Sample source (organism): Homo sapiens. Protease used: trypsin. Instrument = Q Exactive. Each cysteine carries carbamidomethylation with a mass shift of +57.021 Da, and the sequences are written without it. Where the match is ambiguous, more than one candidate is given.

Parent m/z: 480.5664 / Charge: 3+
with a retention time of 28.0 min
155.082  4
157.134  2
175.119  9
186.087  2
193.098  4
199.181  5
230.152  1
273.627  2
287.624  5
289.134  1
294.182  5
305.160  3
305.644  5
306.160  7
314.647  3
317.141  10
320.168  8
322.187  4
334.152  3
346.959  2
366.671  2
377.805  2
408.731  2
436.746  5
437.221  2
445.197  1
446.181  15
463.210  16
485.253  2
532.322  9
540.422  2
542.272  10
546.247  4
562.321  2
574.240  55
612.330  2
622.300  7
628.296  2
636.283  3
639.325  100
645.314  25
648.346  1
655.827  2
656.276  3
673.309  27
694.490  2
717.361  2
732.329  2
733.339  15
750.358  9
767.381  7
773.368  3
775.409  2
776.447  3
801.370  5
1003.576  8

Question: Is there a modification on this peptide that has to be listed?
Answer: None.

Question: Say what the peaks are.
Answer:
155.08,int(PG)
175.12,y1
287.62,b4++
305.16,y2-NH3
317.14,b2
320.17,y5++
322.19,y2
446.18,b3
485.25,y3
542.27,y4
546.25,a4
574.24,b4
622.30,y5-NH3
639.33,y5
645.31,a5
656.28,b5-NH3
673.31,b5
750.36,y6-NH3
767.38,y6
773.37,a6
801.37,b6

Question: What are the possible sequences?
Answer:
- RCEQVQPGYFR [99%]

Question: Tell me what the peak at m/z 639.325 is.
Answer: m/z 639.325 is identified as y5, representing the last 5 residues (PGYFR), charge 1+.

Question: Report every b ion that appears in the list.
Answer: b2, b3, b4, b5 and b6.